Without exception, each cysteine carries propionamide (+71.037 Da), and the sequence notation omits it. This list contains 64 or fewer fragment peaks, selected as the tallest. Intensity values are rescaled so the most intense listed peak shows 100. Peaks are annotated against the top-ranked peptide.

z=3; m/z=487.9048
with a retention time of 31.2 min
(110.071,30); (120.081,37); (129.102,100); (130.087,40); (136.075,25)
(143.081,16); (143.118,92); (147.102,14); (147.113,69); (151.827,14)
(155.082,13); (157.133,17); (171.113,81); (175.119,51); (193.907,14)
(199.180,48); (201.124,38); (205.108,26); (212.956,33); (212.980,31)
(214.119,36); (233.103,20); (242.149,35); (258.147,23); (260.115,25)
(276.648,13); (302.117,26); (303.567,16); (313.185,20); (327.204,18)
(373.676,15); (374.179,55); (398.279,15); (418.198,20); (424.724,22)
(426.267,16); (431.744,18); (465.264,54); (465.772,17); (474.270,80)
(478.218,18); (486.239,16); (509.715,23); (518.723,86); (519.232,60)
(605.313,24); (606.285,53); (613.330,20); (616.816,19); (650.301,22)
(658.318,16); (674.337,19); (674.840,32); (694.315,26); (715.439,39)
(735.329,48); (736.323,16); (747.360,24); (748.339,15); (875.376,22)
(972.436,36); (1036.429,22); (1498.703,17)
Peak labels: 175.119: y1, 418.198: y3, 606.285: y5, 735.329: y6, 1036.429: y9, 518.723: y9^2, 171.113: b2, 242.149: b3, 313.185: b4, 426.267: b5, 972.436: y9-CH4SO, 509.715: y9-H2O^2, 143.118: a2, 398.279: a5, 214.119: int. AAA, 302.117: int. PGM(ox), 327.204: int. AAAL
Ranked matches: {"VAAALPGM(ox)ESTQDR": "99%"}
PTMs: oxidation on M8; Molecular formula: C59H100N18O23S; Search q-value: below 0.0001; Measured neutral mass: 1460.693 Da; Order not fixed by the main ion series: V1-A2, P6-M8, S10-T11, Q12-D13

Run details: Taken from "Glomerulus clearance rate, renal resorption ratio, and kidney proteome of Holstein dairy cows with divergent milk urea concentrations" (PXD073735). Sample organism: Bos taurus. Digestion of the proteins employed trypsin. Recorded on Q Exactive HF.